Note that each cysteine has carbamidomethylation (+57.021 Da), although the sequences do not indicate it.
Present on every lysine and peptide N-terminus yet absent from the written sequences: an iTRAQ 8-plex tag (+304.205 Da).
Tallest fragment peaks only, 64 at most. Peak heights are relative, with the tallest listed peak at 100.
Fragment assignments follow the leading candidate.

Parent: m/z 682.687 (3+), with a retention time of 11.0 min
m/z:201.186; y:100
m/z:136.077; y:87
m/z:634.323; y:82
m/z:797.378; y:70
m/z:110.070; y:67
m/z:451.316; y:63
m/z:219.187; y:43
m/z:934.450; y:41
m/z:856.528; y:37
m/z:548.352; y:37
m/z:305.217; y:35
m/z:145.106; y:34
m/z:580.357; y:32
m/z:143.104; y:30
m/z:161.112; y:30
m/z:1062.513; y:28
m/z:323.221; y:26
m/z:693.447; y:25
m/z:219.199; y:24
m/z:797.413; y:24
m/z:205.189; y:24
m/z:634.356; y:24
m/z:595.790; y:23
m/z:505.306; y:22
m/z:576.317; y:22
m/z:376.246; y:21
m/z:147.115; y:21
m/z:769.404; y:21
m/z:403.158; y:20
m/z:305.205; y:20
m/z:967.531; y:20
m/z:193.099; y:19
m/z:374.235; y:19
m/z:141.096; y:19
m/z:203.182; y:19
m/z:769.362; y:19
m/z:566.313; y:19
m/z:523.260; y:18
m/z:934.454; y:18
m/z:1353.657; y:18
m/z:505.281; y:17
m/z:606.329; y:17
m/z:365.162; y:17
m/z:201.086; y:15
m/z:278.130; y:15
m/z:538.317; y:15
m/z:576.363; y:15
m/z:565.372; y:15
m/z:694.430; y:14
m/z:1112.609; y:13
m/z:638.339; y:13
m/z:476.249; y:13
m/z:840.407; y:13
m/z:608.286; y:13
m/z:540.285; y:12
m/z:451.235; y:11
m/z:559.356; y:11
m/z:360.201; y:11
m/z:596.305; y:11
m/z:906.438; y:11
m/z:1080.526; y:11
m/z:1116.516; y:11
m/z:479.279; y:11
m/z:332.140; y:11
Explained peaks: 451.32: y1 +K, 580.36: y2 +E, 693.45: y3 +L, 1112.61: y6 +QQY, 376.25: b1 +A, 634.32: b3 +EE, 797.41: b4 +Y, 934.45: b5 +H, 1062.51: b6 +Q, 595.79: b7^2 +Q, 1353.66: b8 +Y, 967.53: y5-NH3, 606.33: a3, 769.40: a4, 110.07: immonium H, 136.08: immonium Y
ID: AEEYHQQYLEK (99%)
Molecular formula: C78[13C]14H140N22[15N]2O28
Theoretical neutral mass: 2045.0679 Da
Matched intensity: 34%
Bonds covered: 9 of 10
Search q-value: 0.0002
Organism: Arachis hypogaea
Order taken from the database: none

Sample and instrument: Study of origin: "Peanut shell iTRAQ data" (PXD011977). The sample was prepared from Arachis hypogaea. Conditions of this sample: run type: fraction series; material: shell; extract: high-pH reversed-phase peptide fraction; itraq channels: mixed treatment conditions. The peptides result from digestion with trypsin. Instrument: TripleTOF 5600.